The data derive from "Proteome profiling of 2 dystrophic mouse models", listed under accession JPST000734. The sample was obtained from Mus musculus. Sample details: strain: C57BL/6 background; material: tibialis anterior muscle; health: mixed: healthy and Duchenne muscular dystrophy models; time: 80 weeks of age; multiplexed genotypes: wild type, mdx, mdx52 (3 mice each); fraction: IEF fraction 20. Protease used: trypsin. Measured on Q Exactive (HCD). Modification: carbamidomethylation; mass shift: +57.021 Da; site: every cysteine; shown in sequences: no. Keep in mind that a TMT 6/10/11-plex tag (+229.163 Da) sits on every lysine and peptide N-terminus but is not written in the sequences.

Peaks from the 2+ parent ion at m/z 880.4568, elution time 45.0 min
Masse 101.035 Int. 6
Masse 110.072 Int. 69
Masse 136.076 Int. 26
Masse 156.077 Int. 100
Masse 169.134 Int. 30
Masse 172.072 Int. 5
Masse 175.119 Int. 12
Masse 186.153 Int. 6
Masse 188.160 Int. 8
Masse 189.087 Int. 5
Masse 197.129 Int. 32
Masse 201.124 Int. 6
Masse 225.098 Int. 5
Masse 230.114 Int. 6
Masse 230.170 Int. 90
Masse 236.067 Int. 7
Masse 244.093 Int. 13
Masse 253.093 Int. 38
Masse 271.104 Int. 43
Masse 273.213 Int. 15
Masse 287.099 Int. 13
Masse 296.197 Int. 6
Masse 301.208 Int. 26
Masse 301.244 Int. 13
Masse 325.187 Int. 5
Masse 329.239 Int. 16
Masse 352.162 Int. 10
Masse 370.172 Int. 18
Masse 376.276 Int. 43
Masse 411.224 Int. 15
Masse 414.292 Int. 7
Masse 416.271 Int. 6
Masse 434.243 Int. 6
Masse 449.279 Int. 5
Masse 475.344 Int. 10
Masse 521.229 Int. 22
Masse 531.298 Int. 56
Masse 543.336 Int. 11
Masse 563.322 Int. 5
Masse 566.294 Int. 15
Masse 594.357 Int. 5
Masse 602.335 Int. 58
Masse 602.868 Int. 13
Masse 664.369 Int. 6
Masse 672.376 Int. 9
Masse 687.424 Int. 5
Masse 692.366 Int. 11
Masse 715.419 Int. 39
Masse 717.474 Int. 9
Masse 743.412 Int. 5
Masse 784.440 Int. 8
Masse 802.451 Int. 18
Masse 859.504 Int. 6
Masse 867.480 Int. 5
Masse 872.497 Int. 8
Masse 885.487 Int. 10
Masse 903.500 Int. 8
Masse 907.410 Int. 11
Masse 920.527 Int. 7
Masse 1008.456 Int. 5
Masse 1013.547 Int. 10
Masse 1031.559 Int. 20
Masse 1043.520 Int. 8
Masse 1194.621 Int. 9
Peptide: VSDAISTQYPVVDH
Match probability: 99%
Elemental formula: C75[13C]4H123N18[15N]O26
Calculated monoisotopic mass: 1758.8991 Da
Share of listed intensity explained: 70%
Bonds covered: 12 of 13
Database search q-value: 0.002
Protein match: Succinate dehydrogenase [ubiquinone] flavoprotein subunit, mitochondrial (Sdha, Q8K2B3)
Species: Mus musculus
Residues whose order the peaks leave open: P10-V11
Peak identities:
- 110.07: imm(H)
- 136.08: imm(Y)
- 156.08: y_1
- 169.13: PV-CO internal
- 189.09: ST internal
- 197.13: PV internal
- 201.12: IS internal
- 230.11: TQ internal
- 230.17: cleaved tag
- 253.09: y_2-H2O
- 271.10: y_2
- 296.20: PVV internal
- 301.24: a_1
- 329.24: b_1
- 352.16: y_3-H2O
- 370.17: y_3
- 411.22: PVVD internal
- 416.27: b_2
- 531.30: b_3
- 566.29: y_5
- 602.34: b_4
- 687.42: a_5
- 715.42: b_5
- 784.44: b_6-H2O
- 802.45: b_6
- 885.49: b_7-H2O
- 903.50: b_7
- 1013.55: b_8-H2O
- 1031.56: b_8
- 1194.62: b_9